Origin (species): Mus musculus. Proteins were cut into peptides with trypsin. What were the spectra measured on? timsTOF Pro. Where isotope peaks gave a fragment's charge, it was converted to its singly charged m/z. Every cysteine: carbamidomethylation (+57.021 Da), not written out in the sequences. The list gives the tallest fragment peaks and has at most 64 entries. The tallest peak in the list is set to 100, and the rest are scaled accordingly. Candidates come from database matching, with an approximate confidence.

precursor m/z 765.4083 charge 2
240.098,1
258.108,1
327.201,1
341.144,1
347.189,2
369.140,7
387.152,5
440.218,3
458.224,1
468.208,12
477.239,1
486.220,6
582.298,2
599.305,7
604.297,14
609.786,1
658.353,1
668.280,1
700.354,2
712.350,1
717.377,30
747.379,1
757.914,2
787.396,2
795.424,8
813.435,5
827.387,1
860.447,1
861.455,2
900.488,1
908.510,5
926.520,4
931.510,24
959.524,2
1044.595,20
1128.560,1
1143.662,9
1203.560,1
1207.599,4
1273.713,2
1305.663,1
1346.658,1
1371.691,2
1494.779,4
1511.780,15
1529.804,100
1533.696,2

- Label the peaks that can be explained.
  347.189 y3+ +EAK; 604.297 y5+ +QE; 717.377 y6+ +L; 931.510 y7+ +K(hib); 1044.595 y8+ +L; 1143.662 y9+ +V; 258.108 b2+ +EQ; 387.152 b3+ +E; 486.220 b4+ +V; 599.305 b5+ +L; 813.435 b6+ +K(hib); 926.520 b7+ +L; 458.224 y4-H2O+; 700.354 y6-NH3+; 240.098 b2-H2O+; 369.140 b3-H2O+; 468.208 b4-H2O+; 795.424 b6-H2O+; 908.510 b7-H2O+; 1529.804 precursor+

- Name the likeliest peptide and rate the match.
  EQEVLK(hib)LQEEAK
Confidence: 90%

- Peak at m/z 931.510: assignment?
  m/z: 931.510 | Ion: y7+ | Description: the last 7 residues (KLQEEAK), charge 1+

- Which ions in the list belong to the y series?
  y3, y5, y6, y7, y8 and y9.

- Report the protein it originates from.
  Small ribosomal subunit protein mS26 (Mrps26, Q80ZS3), residues 154 to 165.

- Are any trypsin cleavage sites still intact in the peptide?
  Count: 0.